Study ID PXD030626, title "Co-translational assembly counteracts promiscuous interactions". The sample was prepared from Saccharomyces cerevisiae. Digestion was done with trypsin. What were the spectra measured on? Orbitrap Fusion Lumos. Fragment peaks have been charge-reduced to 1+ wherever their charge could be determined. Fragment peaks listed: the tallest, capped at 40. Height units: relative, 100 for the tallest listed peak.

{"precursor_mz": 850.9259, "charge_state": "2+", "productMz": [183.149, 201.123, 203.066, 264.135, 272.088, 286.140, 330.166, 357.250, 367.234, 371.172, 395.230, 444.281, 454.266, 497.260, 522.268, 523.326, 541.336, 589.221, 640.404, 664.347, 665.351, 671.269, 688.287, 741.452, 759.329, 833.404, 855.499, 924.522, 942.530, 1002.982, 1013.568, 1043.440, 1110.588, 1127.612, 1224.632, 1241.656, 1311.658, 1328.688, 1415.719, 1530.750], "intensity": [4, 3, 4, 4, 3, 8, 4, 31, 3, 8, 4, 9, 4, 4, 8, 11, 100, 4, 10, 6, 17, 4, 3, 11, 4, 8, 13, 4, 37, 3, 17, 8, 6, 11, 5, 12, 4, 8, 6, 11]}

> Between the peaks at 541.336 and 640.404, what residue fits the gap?
The peaks are 99.068 apart, matching valine (V) with residue mass 99.068.

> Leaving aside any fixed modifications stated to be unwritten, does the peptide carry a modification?
No modifications to list.

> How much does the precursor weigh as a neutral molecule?
The neutral mass is 1699.837 Da, from (m/z − 1.00728) × 2.

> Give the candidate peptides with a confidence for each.
AVDSSNNASNTVPSPIK
Confidence: confident, 99%

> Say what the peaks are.
357.250	y3
444.281	y4
541.336	y5
640.404	y6
741.452	y7
855.499	y8
942.530	y9
1013.568	y10
1127.612	y11
1241.656	y12
1328.688	y13
1415.719	y14
1530.750	y15
286.140	b3
688.287	b7
759.329	b8
523.326	y5-18
924.522	y9-18
1110.588	y11-17
1224.632	y12-17
1311.658	y13-17
671.269	b7-17
1043.440	b11-18
201.123	int. TV
203.066	int. DS
395.230	int. PSPI

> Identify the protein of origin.
Transcription initiation factor IIF subunit alpha (TFG1, P41895), residues 642 to 658.

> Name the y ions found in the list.
y3, y4, y5, y6, y7, y8, y9, y10, y11, y12, y13, y14 and y15.